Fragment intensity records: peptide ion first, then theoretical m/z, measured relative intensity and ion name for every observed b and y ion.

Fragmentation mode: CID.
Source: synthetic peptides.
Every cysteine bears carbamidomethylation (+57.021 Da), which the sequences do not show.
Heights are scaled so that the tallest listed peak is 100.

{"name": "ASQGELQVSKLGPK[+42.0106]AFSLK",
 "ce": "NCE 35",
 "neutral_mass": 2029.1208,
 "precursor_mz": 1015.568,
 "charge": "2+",
 "msms": [[347.229,5,"y3"],[473.199,2,"b5"],[494.297,11,"y4"],[501.803,1,"y9++"],[514.772,2,"b10++"],[565.334,10,"y5"],[565.850,3,"y10++"],[586.283,5,"b6"],[599.825,2,"b12++"],[609.366,1,"y11++"],[658.900,3,"y12++"],[714.342,15,"b7"],[722.930,2,"y13++"],[733.404,1,"b14++"],[735.440,3,"y6"],[779.472,25,"y14++"],[813.410,18,"b8"],[832.493,40,"y7"],[842.457,3,"b16++"],[843.993,6,"y15++"],[872.504,18,"y16++"],[885.973,4,"b17++"],[889.514,100,"y8"],[900.442,10,"b9"],[936.533,10,"y17++"],[942.515,4,"b18++"],[980.049,9,"y18++"],[1002.598,47,"y9"],[1028.537,6,"b10"],[1130.693,30,"y10"],[1141.621,52,"b11"],[1198.643,24,"b12"],[1217.725,91,"y11"],[1316.794,49,"y12"],[1444.852,23,"y13"],[1465.801,6,"b14"],[1536.838,8,"b15"],[1557.936,13,"y14"],[1683.906,9,"b16"],[1686.979,2,"y15"],[1744.000,4,"y16"],[1770.938,2,"b17"],[1884.023,2,"b18"]]}

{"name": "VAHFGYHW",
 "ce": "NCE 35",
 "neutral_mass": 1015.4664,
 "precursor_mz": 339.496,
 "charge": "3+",
 "msms": [[205.097,3,"y1"],[308.172,5,"b3"],[355.158,5,"y5++"],[406.696,8,"b7++"],[423.688,5,"y6++"],[459.206,100,"y7++"],[505.219,1,"y3"],[562.241,3,"y4"],[709.309,2,"y5"]]}

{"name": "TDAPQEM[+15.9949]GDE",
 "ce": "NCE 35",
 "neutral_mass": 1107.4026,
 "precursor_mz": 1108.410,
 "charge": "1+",
 "msms": [[513.230,1,"b5"],[596.187,4,"y5"],[642.273,6,"b6"],[724.245,1,"y6"],[789.308,9,"b7"],[821.298,100,"y7"],[846.330,3,"b8"],[892.335,35,"y8"],[961.357,23,"b9"]]}

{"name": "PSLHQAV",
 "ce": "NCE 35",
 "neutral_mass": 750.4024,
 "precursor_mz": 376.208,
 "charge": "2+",
 "msms": [[118.086,4,"y1"],[185.092,3,"b2"],[189.123,9,"y2"],[218.121,1,"b4++"],[282.150,47,"b5++"],[317.669,100,"b6++"],[435.235,19,"b4"],[454.241,3,"y4"],[563.294,13,"b5"],[567.325,7,"y5"],[634.331,11,"b6"],[654.357,11,"y6"]]}

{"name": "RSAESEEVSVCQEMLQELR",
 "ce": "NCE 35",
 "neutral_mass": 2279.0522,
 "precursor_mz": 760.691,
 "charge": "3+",
 "msms": [[288.203,30,"y2"],[329.698,2,"y5++"],[395.218,6,"y6++"],[417.246,51,"y3"],[444.220,9,"b4"],[459.739,3,"y7++"],[488.223,9,"b9++"],[523.769,9,"y8++"],[531.252,4,"b5"],[537.757,3,"b10++"],[545.304,74,"y4"],[603.784,34,"y9++"],[617.772,9,"b11++"],[653.318,17,"y10++"],[658.388,37,"y5"],[660.295,14,"b6"],[681.801,21,"b12++"],[696.834,19,"y11++"],[746.368,59,"y12++"],[789.429,56,"y6"],[810.890,7,"y13++"],[811.843,21,"b14++"],[868.385,62,"b15++"],[875.411,3,"y14++"],[888.406,22,"b8"],[918.471,32,"y7"],[932.414,66,"b16++"],[975.438,17,"b9"],[983.448,5,"y16++"],[996.935,70,"b17++"],[1018.967,4,"y17++"],[1046.530,14,"y8"],[1053.478,100,"b18++"],[1062.483,1,"y18++"],[1074.506,23,"b10"],[1206.561,24,"y9"],[1234.537,5,"b11"],[1392.661,5,"y11"]]}

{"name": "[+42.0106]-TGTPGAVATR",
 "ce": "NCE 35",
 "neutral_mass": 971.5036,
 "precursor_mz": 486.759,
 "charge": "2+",
 "msms": [[175.119,3,"y1"],[201.087,2,"b2"],[276.167,3,"y2"],[302.135,41,"b3"],[336.195,34,"y7++"],[347.204,9,"y3"],[386.719,2,"y8++"],[399.187,2,"b4"],[415.230,8,"y9++"],[446.272,6,"y4"],[456.209,6,"b5"],[517.309,2,"y5"],[527.246,5,"b6"],[574.331,5,"y6"],[626.314,8,"b7"],[671.383,100,"y7"],[697.352,4,"b8"],[798.399,3,"b9"],[829.453,1,"y9"]]}